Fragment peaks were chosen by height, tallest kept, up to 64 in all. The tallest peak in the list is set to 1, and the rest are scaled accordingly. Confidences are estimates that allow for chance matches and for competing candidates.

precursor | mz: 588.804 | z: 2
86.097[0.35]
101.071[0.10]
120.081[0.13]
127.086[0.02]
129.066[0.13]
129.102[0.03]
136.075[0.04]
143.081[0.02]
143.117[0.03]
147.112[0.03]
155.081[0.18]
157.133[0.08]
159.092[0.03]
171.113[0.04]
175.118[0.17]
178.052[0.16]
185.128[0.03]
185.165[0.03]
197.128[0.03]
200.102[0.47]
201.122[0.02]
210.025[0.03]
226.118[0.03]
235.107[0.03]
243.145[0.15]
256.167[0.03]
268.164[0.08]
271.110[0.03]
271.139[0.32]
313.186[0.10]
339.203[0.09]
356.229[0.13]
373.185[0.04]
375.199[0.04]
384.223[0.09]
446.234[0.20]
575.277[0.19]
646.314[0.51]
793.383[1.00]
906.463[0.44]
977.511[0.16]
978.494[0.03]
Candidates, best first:
1. GAAALFAEAAER (confident)
Modifications: none
Elemental formula: C51H81N15O17
Calculated monoisotopic mass: 1175.5935 Da
Backbone bonds with an ion: 9 of 11
Source protein: NADH-flavin reductase (RAM_00405, A0A9R0U593)
Protein positions: 91-102
Order not fixed by the main ion series: G1-A2, A10-E11
Matched peaks: y7 = 793.38 | y6 = 646.31 | b3 = 200.10 | y8 = 906.46 | Imm-L/I = 86.10 | b4 = 271.14 | y4 = 446.23 | y5 = 575.28 | y1 = 175.12 | y9 = 977.51 | a4 = 243.15 | a5 = 356.23 | Imm-F = 120.08 | b2 = 129.07 | a2 = 101.07 | b5 = 384.22 | AL-28 internal = 157.13 | y3 = 375.20 | AAL internal = 256.17 | AL internal = 185.13 | AA internal = 143.08

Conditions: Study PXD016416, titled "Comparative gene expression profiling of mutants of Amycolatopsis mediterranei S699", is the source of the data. The sample was sourced from Amycolatopsis mediterranei S699. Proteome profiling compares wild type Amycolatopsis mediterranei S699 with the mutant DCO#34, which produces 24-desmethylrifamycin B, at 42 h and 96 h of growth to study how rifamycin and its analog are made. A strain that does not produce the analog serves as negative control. The sample: material: cells. Peptides were generated by digestion with trypsin. The experiment used Q Exactive as its mass spectrometer.